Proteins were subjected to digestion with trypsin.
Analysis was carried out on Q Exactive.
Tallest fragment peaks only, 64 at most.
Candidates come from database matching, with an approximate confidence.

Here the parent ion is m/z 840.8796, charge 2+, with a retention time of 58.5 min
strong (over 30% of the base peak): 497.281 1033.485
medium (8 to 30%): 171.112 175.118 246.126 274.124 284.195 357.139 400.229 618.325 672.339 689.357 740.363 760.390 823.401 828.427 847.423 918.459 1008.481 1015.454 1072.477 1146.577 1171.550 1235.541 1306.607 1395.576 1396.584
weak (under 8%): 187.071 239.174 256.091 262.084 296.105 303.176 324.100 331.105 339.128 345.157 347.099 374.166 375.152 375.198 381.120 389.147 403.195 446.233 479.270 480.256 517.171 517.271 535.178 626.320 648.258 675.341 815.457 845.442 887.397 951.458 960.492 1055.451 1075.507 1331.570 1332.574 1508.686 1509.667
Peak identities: y(1) (175.12), y(3) (375.20), y(4) (446.23), y(5) (517.27), y(6) (618.33), y(7) (689.36), y(8) (760.39), y(9) (847.42), y(10) (918.46), y(11) (1033.49), y(12) (1146.58), y(13) (1306.61), b(2) (187.07), b(4) (375.15), b(5) (535.18), b(6) (648.26), y(7)-NH3 (672.34), b(3)-H2O (256.09), b(4)-H2O (357.14), b(5)-H2O (517.17), int TC(cam) (262.08), int C(cam)ID (389.15)
Candidate: ADSTC(cam)IDASAATAAAER [almost certain, 99%]
Modifications: carbamidomethylation on C5 | Precursor error: +1.5 ppm | Explained intensity: 42% | Cleavages seen: 13 of 16 | Order not shown by the fragments: A1-D2, S3-T4, A15-E16